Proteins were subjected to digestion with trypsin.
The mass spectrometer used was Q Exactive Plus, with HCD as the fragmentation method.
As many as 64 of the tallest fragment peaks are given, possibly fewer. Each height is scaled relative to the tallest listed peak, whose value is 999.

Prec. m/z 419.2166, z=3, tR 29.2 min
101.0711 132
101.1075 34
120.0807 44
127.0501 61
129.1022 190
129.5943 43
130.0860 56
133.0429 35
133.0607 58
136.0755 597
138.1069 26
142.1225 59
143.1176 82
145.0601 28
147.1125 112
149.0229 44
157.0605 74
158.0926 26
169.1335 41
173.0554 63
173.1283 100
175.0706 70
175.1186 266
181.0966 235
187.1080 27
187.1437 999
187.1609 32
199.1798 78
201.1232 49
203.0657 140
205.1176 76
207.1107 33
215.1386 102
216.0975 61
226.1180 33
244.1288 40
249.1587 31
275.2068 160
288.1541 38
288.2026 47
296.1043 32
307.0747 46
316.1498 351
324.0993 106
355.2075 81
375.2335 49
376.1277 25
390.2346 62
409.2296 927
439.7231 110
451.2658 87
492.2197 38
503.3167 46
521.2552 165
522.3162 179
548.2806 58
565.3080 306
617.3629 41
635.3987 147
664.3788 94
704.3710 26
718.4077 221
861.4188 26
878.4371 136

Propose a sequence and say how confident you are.
  TIYC(cam)TNIDKK (prob. 99%)

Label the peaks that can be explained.
a_2 (187.1437) | imm(Y) (136.0755) | y_6 (718.4077) | y_1-H2O (129.1022) | y_8 2+ (521.2552) | y_2 (275.2068) | y_7 (878.4371) | y_1 (147.1125) | y_7 2+ (439.7231) | b_2 (215.1386) | y_3 (390.2346) | y_1-NH3 (130.0860) | y_4 (503.3167) | y_2-NH3 2+ (129.5943) | y_5 (617.3629) | imm(C(cam)) (133.0429) | imm(K) (101.1075) | y_3-NH3 2+ (187.1080) | y_2 2+ (138.1069) | y_7-NH3 (861.4188) | C(cam)TN internal (376.1277)
Likely also present: SDLLPHR, 2+, precursor 419.23. Ions: y_1 (175.1186) | b_2 (203.0657) | b_3 (316.1498) | y_3 (409.2296) | y_4 (522.3162) | y_5 (635.3987)